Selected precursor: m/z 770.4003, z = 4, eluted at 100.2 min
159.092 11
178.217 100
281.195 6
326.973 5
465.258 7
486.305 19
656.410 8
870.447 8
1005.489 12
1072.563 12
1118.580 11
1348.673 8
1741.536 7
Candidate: IK[+114.0429]DYLEELWVQAQYITDAEGLPK[+114.0429]K [0.25]
Labelled peaks:
  159.092 immonium W
  486.305 y3
  656.410 y5
  1005.489 b7
  1072.563 y9
  1118.580 b8

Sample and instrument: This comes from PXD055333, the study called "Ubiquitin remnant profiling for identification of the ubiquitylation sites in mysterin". Source species: Homo sapiens. The peptides come from proteins digested with trypsin. Spectra were acquired by HCD fragmentation; the instrument was Orbitrap Fusion Lumos.